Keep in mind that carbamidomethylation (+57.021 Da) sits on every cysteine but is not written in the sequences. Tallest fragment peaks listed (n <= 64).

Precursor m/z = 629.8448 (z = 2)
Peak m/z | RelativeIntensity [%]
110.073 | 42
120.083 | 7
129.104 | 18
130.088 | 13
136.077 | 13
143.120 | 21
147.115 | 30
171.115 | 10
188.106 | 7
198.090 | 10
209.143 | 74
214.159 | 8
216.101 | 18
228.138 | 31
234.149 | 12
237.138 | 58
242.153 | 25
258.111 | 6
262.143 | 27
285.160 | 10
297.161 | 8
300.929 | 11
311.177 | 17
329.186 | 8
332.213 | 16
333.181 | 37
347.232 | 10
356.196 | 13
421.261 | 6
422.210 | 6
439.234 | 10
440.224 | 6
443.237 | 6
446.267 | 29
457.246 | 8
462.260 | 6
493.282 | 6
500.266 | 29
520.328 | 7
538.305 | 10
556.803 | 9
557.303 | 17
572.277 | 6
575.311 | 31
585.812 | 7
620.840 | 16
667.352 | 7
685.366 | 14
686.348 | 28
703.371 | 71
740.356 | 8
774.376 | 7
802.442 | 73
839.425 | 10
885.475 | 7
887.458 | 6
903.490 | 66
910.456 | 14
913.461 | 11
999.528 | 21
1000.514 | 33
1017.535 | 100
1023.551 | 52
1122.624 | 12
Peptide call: AGINTVQELADK
Reliability: secure, 99%
Mods: none
Elemental formula: C53H91N15O20
Precursor mass error: +14.7 ppm
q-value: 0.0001
Source protein: DNA-directed RNA polymerase subunit alpha (rpoA, A0A1D2KUK9)
Location: 269-280
Taxon: Brochothrix thermosphacta
Neutral mass: 1257.675 Da
Residues whose order the peaks leave open: A1-I3
Explained peaks: 129.104 (y_1-H2O+) | 130.088 (y_1-NH3+) | 143.120 (int. GI-CO) | 147.115 (y_1+) | 171.115 (int. GI) | 188.106 (int. NT-CO) | 198.090 (int. NT-H2O) | 214.159 (a_3+) | 216.101 (int. NT) | 228.138 (int. IN) | 242.153 (b_3+) | 258.111 (int. QE) | 262.143 (y_2+) | 285.160 (int. GIN) | 311.177 (int. INT-H2O) | 329.186 (int. INT) | 333.181 (y_3+) | 356.196 (b_4+) | 439.234 (b_5-H2O+) | 440.224 (b_5-NH3+) | 446.267 (y_4+) | 457.246 (b_5+) | 500.266 (y_9-H2O++) | 538.305 (b_6-H2O+) | 556.803 (y_10-H2O++) | 557.303 (y_5-H2O+) | 575.311 (y_5+) | 585.812 (y_11-NH3++) | 620.840 (precursor-H2O++) | 667.352 (b_7-NH3+) | 685.366 (y_6-H2O+) | 686.348 (y_6-NH3+) | 703.371 (y_6+) | 802.442 (y_7+) | 885.475 (y_8-H2O+) | 903.490 (y_8+) | 999.528 (y_9-H2O+) | 1000.514 (y_9-NH3+) | 1017.535 (y_9+)
Apparently also in the isolation window: HVLAVYDDLSK/2 at m/z 630.34, with 234.149 (y_2+) | 237.138 (b_2+) | 347.232 (y_3+) | 421.261 (b_4+) | 462.260 (y_4+) | 520.328 (b_5+) | 740.356 (y_6+) | 839.425 (y_7+) | 1023.551 (y_9+) | 1122.624 (y_10+)

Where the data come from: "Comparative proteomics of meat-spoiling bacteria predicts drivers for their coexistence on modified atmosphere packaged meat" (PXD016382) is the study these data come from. Experimental condition: material: bacterial cells; medium: meat simulation medium; time: exponential growth phase. Proteins were subjected to digestion with trypsin. Spectra were recorded on Q Exactive HF-X using HCD fragmentation.